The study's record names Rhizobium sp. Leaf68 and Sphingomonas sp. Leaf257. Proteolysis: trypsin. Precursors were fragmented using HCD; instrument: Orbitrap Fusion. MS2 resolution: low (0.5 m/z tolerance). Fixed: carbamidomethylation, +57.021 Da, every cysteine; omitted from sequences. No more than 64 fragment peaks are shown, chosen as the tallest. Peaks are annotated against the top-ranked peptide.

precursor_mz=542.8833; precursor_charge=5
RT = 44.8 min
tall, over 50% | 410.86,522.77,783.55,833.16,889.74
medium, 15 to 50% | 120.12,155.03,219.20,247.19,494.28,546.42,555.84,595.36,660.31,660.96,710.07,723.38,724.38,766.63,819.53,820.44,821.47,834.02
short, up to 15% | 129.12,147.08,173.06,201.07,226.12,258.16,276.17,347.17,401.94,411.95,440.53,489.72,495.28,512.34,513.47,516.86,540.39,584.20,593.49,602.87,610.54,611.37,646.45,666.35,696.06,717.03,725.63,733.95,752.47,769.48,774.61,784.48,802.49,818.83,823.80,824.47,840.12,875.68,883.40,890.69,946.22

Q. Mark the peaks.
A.
410.86  y8++
833.16  b16++
522.77  b15+++
783.55  b15++
889.74  b17++
820.44  y8
723.38  y7
555.84  b16+++
219.20  a2
120.12  imm(F)
247.19  b2
821.47  y8 13C
595.36  y5
494.28  y4
724.38  y7 13C
347.17  y3
774.61  b15-H2O++
946.22  b18++
666.35  y6
540.39  b5
276.17  y2
717.03  b14-H2O++
147.08  y1
129.12  y1-H2O
512.34  a5
258.16  y2-H2O

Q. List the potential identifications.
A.
1) VFVGHHGDKGAHHADVILPGATFAEK (99%)

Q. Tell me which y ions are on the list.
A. y1, y2, y3, y4, y5, y6, y7 and y8.

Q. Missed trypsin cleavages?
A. Yes: after K9 (1 in all).

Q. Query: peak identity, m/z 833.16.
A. The m/z 833.16 peak is b16++, meaning the first 16 residues (VFVGHHGDKGAHHADV), charge 2+.

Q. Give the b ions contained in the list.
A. b2, b5, b15, b16, b17 and b18.